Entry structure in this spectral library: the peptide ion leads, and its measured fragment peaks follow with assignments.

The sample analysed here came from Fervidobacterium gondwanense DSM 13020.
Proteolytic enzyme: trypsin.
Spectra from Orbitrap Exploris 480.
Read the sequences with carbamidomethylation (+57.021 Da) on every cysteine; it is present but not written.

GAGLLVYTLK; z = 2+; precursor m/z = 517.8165
143.12 186
143.13 134
147.83 134
149.05 224
162.84 136
164.71 145
167.05 220
186.09 186 = b3
226.53 580
226.57 999
267.80 150
271.18 333
299.06 650
354.83 133
361.25 184 = y3
415.04 145
428.24 140
524.31 223 = y4
623.37 255 = y5
736.46 185 = y6
960.64 153
Match confidence: very strong

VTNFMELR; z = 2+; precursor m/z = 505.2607
120.08 123 = immonium F
128.11 323
138.09 92
149.04 417
151.04 121
155.12 87
163.74 82
167.06 427
169.05 118
173.13 498 = a2
175.12 252 = y1
183.11 97 = b2-H2O
201.12 318 = b2
202.74 69
216.10 133 = internal-TN
226.54 530
226.57 496
262.12 95 = internal-NF
283.05 111
288.20 515 = y2
297.15 113 = b3-H2O
299.06 631
301.06 670
344.98 108
345.98 99
346.98 244
348.18 87 = y5++
361.03 170
363.17 77
400.99 250
403.57 73
415.03 103
417.03 412
417.25 331 = y3
418.99 370
441.22 72
470.29 74
548.28 386 = y4
613.17 74
695.36 591 = y5
792.37 196 = y6-NH3
793.39 73
809.40 999 = y6
893.42 192 = y7-NH3
910.45 519 = y7
920.41 93
Match confidence: very strong

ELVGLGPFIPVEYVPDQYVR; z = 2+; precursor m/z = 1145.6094
120.08 19 = immonium F
155.08 25 = internal-GP
175.12 21 = y1
197.13 16 = internal-PV
215.14 50 = a2
217.13 29 = internal-PF-CO
226.53 18
226.56 120
243.13 73 = b2
245.13 84 = internal-PF
270.18 18 = internal-LVG
300.16 52
302.15 111 = internal-GPF
311.20 29
324.19 42 = b3-H2O
326.17 17 = internal-PVE
357.18 16
358.21 23 = internal-PFI
381.21 54 = b4-H2O
387.24 63
399.22 60 = b4
413.24 29
415.23 36 = internal-LGPF
456.25 20
466.30 16
467.29 29
470.26 21
472.26 32
484.31 43 = a5
489.23 19 = internal-PVEY
494.30 20 = b5-H2O
500.32 17
512.31 36 = b5
541.33 24 = a6
551.32 45 = b6-H2O
557.35 38
565.31 134 = y4
567.33 20
569.33 25 = b6
585.34 25
588.30 17 = internal-PVEYV
666.39 16
714.38 17
760.36 23 = y6-NH3
777.39 210 = y6
779.38 23
785.46 21 = a8
795.43 30
813.45 47 = b8
876.46 48 = y7
908.53 26 = b9-H2O
926.53 25 = b9
1039.52 71 = y8
1168.56 56 = y9
1267.64 24 = y10
1347.66 20 = y11-NH3
1364.69 999 = y11
1477.77 63 = y12
1625.84 20
1721.91 137
1722.89 130
1723.86 54
1778.92 155 = y15
1949.02 16 = y17
Match confidence: very strong

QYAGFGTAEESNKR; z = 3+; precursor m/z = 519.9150
120.08 103 = immonium F
136.08 39 = immonium Y
149.04 304
150.05 30
167.06 236
168.06 30
175.12 32 = y1
177.10 32
201.09 16
205.10 23
219.70 16
221.09 41
223.06 60
225.04 37
226.55 183
239.10 82
240.10 17
246.12 34
246.18 19
247.11 89
264.14 37 = a2
274.12 76 = b2-H2O
281.05 244
282.05 61
299.06 999
301.06 39
326.97 26
341.02 24
344.98 201
346.14 36 = b3-NH3
355.07 25
359.03 134
415.04 239
417.21 35 = y7++
487.24 19 = y9-H2O++
496.24 105 = y9++
504.29 56 = y4
513.91 21 = parent-H2O+++
569.78 43 = y10++
598.29 29 = y11++
606.27 34 = b6-H2O
624.81 20 = y12-H2O++
633.33 81 = y5
634.32 31
677.31 19
689.30 18
762.37 85 = y6
770.77 18
833.41 68 = y7
991.47 45 = y9
992.49 23
1109.07 19
1139.59 18
1199.45 23
Match confidence: very strong

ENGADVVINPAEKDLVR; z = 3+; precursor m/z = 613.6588
120.08 131
141.10 78
150.18 84
153.03 85
178.06 113
199.07 124
215.10 156 = internal-DV
216.10 85 = a2
226.08 322 = b2-H2O
226.54 843
226.57 999
232.03 95
244.09 114 = b2
283.10 184 = b3-H2O
309.12 219
314.17 136 = internal-DVV
314.53 88
333.16 101
387.27 110 = y3
464.26 524 = y8++
469.17 111 = b5-H2O
521.29 200 = y9++
577.83 186 = y10++
578.82 137
627.36 235 = y11++
630.39 115 = y5
676.90 122 = y12++
927.52 593 = y8
1041.57 333 = y9
1154.67 177 = y10
Match confidence: very strong

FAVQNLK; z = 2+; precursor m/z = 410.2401
120.08 999 = immonium F
129.10 81 = y1-H2O
140.16 30
147.11 49 = y1
169.13 34
175.12 55
191.12 224 = a2
193.28 32
197.13 38
218.05 80
219.11 67 = b2
226.53 49
226.56 352
228.13 52 = internal-VQ
235.07 96
342.18 46 = internal-VQN
357.21 36
374.24 79 = y3
389.25 75
485.27 70 = y4-NH3
498.30 44
502.30 81 = y4
585.38 81
601.37 198 = y5
672.40 202 = y6
Match confidence: very strong